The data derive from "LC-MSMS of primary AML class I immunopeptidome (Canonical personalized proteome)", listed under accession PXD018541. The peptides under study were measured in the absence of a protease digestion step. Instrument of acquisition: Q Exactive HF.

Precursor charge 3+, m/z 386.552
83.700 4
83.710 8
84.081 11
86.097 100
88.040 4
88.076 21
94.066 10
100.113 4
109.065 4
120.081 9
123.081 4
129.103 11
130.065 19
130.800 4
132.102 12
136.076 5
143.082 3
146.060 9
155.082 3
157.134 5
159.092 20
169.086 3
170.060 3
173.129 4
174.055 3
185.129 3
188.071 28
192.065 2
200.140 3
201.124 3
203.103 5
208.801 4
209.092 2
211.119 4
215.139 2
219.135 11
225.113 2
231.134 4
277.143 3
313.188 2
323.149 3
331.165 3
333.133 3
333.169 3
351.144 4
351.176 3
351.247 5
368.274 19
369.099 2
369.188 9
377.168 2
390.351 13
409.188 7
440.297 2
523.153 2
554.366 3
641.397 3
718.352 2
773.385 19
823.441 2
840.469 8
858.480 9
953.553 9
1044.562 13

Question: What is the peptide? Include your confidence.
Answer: LARVLREDW - 90%

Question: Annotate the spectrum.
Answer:
- 86.097: imm. L/I
- 88.040: imm. D
- 157.134: a(2)
- 159.092: imm. W
- 185.129: b(2)
- 440.297: b(4)
- 718.352: y(5)
- 953.553: b(8)
- 1044.562: y(8)

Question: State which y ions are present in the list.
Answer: y5 and y8.

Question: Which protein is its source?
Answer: Kinesin-associated protein 3 (KIFAP3, Q92845), residues 179 to 187.

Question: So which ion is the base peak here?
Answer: At m/z 86.097: imm. L/I, corresponding to the immonium ion of leucine or isoleucine.